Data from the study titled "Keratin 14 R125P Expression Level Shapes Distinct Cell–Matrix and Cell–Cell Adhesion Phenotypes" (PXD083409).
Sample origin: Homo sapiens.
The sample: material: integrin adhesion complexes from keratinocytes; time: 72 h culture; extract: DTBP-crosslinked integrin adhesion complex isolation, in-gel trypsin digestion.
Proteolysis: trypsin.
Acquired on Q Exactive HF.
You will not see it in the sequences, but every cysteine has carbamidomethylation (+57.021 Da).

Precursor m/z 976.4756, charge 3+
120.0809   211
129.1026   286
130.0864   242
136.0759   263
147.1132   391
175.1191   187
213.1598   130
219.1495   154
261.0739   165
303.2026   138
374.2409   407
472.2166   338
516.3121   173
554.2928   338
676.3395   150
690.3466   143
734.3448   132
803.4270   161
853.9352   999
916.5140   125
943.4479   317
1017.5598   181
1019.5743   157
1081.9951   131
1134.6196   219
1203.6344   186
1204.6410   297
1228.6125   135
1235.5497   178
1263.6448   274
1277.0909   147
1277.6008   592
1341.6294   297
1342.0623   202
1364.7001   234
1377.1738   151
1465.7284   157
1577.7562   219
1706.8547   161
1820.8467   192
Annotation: 147.1132: y1 | 303.2026: y3 | 374.2409: y4 | 554.2928: y10²⁺ | 472.2166: b4 | 943.4479: b9 | 1235.5497: b11 | 1277.0909: b22²⁺ | 129.1026: y1-H2O | 130.0864: y1-NH3 | 1341.6294: y24-NH3²⁺ | 136.0759: imm Y | 1277.6008: b22²⁺+i
Assignment: RAEDGSVIDYELIDQDARDLYDAGVK selected as M+1
Reliability: tentative
Runners-up: RAEDGSVIDYELIDQ[Deamidated]DARDLYDAGVK - speculative
From protein: Annexin A2 (ANXA2, P07355); Location: 179-204; Species: Homo sapiens